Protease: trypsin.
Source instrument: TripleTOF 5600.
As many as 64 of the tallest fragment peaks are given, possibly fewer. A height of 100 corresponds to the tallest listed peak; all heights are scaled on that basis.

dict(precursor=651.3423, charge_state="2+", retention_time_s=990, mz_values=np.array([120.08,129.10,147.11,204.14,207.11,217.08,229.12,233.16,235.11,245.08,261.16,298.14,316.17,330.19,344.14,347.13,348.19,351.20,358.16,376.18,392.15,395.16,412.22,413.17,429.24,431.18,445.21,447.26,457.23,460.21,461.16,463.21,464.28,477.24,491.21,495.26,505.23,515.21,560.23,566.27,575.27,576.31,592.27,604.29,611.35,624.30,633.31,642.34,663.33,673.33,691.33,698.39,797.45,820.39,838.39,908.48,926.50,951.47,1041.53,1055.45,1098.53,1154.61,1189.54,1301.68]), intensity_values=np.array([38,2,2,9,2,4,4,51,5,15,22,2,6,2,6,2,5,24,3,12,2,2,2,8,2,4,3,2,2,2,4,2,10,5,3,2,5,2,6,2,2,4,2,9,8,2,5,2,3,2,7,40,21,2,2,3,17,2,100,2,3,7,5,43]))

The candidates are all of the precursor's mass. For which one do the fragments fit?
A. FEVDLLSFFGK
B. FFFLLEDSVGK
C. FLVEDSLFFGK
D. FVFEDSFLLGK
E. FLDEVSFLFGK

(E)
Compare the matched b and y ions: 11 for A, 4 for B, 12 for C, 5 for D and 18 for E.

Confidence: 99%
Matched peaks:
m/z 120.08: imm(F)
m/z 129.10: y1-H2O
m/z 147.11: y1
m/z 204.14: y2
m/z 207.11: internal SF-CO
m/z 217.08: internal DE-CO
m/z 229.12: internal LD
m/z 233.16: a2
m/z 235.11: internal SF
m/z 245.08: internal DE
m/z 261.16: b2
m/z 344.14: internal DEV
m/z 348.19: a3
m/z 351.20: y3
m/z 376.18: b3
m/z 431.18: internal DEVS
m/z 447.26: y4-NH3
m/z 457.23: internal LDEV
m/z 464.28: y4
m/z 495.26: internal SFLF
m/z 505.23: b4
m/z 604.29: b5
m/z 611.35: y5
m/z 642.34: precursor-H2O++
m/z 663.33: a6
m/z 673.33: b6-H2O
m/z 691.33: b6
m/z 698.39: y6
m/z 797.45: y7
m/z 820.39: b7-H2O
m/z 838.39: b7
m/z 908.48: y8-H2O
m/z 926.50: y8
m/z 951.47: b8
m/z 1041.53: y9
m/z 1098.53: b9
m/z 1154.61: y10
m/z 1301.68: precursor